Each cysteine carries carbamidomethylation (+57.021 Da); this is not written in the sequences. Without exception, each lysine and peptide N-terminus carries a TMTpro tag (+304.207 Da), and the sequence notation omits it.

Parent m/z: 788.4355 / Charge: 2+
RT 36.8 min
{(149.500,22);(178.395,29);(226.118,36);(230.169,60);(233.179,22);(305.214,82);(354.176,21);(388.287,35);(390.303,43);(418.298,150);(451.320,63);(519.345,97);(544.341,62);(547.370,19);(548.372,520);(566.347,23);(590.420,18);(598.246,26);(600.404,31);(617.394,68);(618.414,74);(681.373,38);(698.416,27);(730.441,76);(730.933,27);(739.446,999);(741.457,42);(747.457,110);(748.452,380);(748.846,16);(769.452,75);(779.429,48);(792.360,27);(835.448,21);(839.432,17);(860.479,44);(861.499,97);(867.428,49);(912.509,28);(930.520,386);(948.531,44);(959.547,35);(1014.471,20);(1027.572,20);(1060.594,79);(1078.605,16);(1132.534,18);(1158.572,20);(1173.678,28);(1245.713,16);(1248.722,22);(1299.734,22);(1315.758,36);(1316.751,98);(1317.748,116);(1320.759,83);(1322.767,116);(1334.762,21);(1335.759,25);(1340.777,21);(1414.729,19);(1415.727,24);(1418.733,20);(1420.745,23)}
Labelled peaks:
451.320 y1 +K
548.372 y2 +P
1158.572 y7
418.298 b1 +L
519.345 b2 +T
618.414 b3 +V
747.457 b4 +E
861.499 b5 +N
617.394 y3-98
860.479 y5-98
959.547 y6-98
1060.594 y7-98
600.404 b3-18
930.520 b6-98
1027.572 b7-98
390.303 a1
590.420 a3
739.446 parent-98(2+)
779.429 parent-18(2+)
305.214 whole tag
Suggested sequence: LTVENS[+79.9663]PK
Match probability: 99%
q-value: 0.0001 | Measured neutral mass: 1574.856 Da

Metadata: Species of origin: Homo sapiens. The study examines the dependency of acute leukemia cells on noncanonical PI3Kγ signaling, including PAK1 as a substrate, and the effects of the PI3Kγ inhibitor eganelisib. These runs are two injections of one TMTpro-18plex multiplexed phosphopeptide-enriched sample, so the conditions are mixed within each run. Conditions of this sample: extract: phosphopeptide enrichment (Fe-NTA). Protease used: trypsin. For these measurements the instrument was Orbitrap Fusion Lumos and fragmentation was done by HCD.